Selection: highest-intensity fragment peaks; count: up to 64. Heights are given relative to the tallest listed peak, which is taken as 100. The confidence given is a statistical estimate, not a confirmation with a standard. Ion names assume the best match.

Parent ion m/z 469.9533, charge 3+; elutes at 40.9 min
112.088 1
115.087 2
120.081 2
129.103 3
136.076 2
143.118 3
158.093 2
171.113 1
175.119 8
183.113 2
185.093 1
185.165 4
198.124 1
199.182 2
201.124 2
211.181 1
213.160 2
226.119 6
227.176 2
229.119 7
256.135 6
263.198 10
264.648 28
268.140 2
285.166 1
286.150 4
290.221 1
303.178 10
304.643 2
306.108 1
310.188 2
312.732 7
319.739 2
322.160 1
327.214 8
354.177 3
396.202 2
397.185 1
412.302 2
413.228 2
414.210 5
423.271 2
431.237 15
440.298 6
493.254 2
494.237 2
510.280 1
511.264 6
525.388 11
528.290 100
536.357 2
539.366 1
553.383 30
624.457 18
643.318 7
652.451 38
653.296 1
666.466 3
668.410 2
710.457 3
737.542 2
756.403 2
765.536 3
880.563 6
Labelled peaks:
- y1 +R, 175.119
- y2 +Q, 303.178
- y3 +Q, 431.237
- y4 +P, 528.290
- y4(2+), 264.648
- y5 +D, 643.318
- y5(2+), 322.160
- y6 +L, 756.403
- b2 +[+42.0106]-RK, 327.214
- b3 +L, 440.298
- b4 +L, 553.383
- b5 +V, 652.451
- b6 +L, 765.536
- b7 +D, 880.563
- y1-NH3, 158.093
- y2-H2O, 285.166
- y2-NH3, 286.150
- y3-H2O, 413.228
- y3-NH3, 414.210
- y4-H2O, 510.280
- y4-NH3, 511.264
- y4-NH3(2+), 256.135
- b2-NH3, 310.188
- b3-NH3, 423.271
- b4-NH3, 536.357
- a3, 412.302
- a4, 525.388
- a5, 624.457
- a6, 737.542
- internal-LV-CO, 185.165
- internal-PQ-CO, 198.124
- internal-LL-CO, 199.182
- internal-LD-CO, 201.124
- internal-LV, 213.160
- internal-PQ, 226.119
- internal-LL, 227.176
- internal-LD, 229.119
- internal-PQQ, 354.177
- immonium R-NH3, 112.088
Assignment: [+42.0106]-RKLLVLDPQQR
Assignment confidence: secure, 99%
Also possible: none
Formula: C62H110N20O17 | Error: +1.6 ppm | Intensity explained: 86% | Bonds covered: 9 of 10 | Species: Homo sapiens | Measured neutral mass: 1406.838 Da

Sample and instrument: Origin (species): Homo sapiens. Acquired with HCD fragmentation.